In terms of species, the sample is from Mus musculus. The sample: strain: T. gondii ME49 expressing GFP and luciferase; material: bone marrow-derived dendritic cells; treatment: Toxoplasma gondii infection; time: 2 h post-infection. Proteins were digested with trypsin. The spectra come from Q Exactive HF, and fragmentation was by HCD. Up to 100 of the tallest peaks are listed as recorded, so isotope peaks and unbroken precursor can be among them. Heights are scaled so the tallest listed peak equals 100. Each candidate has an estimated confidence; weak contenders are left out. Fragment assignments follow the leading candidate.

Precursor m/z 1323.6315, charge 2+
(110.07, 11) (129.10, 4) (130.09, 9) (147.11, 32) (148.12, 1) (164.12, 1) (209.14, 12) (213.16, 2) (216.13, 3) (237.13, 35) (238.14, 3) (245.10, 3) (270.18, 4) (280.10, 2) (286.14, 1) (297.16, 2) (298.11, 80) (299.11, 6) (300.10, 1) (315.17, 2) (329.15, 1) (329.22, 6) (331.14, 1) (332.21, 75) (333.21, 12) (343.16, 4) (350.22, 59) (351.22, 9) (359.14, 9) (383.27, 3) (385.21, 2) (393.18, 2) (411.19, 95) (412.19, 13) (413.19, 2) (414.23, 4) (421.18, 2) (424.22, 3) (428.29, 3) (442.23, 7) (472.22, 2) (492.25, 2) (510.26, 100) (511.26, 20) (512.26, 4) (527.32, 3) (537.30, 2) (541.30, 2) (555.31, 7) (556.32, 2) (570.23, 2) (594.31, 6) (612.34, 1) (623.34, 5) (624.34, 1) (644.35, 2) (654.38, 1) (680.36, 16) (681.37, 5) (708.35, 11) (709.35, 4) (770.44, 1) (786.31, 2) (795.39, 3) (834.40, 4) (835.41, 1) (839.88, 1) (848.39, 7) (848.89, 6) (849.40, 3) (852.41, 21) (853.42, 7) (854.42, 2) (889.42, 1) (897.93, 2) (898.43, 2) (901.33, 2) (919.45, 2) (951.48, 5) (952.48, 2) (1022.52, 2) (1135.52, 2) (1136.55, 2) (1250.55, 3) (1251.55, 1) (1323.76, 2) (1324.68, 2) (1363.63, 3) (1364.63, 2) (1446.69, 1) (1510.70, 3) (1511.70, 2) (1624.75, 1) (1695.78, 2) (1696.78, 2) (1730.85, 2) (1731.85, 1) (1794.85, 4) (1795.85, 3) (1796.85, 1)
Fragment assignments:
- y4+, 510.26
- y3+, 411.19
- y2+, 298.11
- b3-H2O+, 332.21
- b3+, 350.22
- b2+, 237.13
- y1+, 147.11
- y8+, 852.41
- y4+ isotope, 511.26
- y6+, 680.36
- y3+ isotope, 412.19
- a2+, 209.14
- b3-H2O+ isotope, 333.21
- immonium H, 110.07
- b6+, 708.35
- PM[Oxidation]N internal, 359.14
- b3+ isotope, 351.22
- y1-NH3+, 130.09
- y8+ isotope, 853.42
- b15++, 848.39
- y2+ isotope, 299.11
- b15++ isotope, 848.89
- b5+, 594.31
- y9+, 951.48
- y5+, 623.34
- y6+ isotope, 681.37
- GIV internal, 270.18
- b6+ isotope, 709.35
- AVGD internal, 343.16
- y1-H2O+, 129.10
- b16+, 1794.85
- y8-H2O+, 834.40
- b2+ isotope, 238.14
- b16+ isotope, 1795.85
- y7+, 795.39
- b12+, 1363.63
- b13+, 1510.70
- PM[Oxidation] internal, 245.10
- b15++ 2nd isotope, 849.40
- b11+, 1250.55
- GIVL internal, 383.27
- b6-CH4SO+, 644.35
- b12+ isotope, 1364.63
- b13+ isotope, 1511.70
- y11+, 1136.55
- y10+, 1022.52
- DGIV internal, 385.21
- y9+ isotope, 952.48
- b10+, 1135.52
- PM[Oxidation]NPN internal, 570.23
- IPM[Oxidation]N internal, 472.22
- b8+, 919.45
- y3-H2O+, 393.18
- b16-CH4SO+, 1730.85
- b15+, 1695.78
- b16++, 897.93
- b15+ isotope, 1696.78
- VI internal, 213.16
- y2-H2O+, 280.10
- y8+ 2nd isotope, 854.42
- b16++ isotope, 898.43
- y4-H2O+, 492.25
- b16-CH4SO+ isotope, 1731.85
- y1+ isotope, 148.12
- b16+ 2nd isotope, 1796.85
- b13-CH4SO+, 1446.69
- b15-NH3++, 839.88
- DGI internal, 286.14
- b14+, 1624.75
- b16-NH3++, 889.42
- VGDG internal, 329.15
- b11+ isotope, 1251.55
- y8-H2O+ isotope, 835.41
- y5+ isotope, 624.34
Proposed peptide: HVIPM[Oxidation]NPNTDDLFNAVGDGIVLC[Trioxidation]K, 85%; HVIP[Oxidation]MNPNTDDLFNAVGDGIVLC[Trioxidation]K, 5%
The doubt is over which residue is modified.
Modifications: oxidation on M5 and trioxidation on C23; Monoisotopic mass: 2645.2465 Da; Share of listed intensity explained: 92%; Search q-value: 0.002; Source protein: Plastin-2 (Lcp1, Q61233); Position in protein: 142-165; Residues the ladder does not order: H1-V2, P4-M5, P7-N8, T9-D10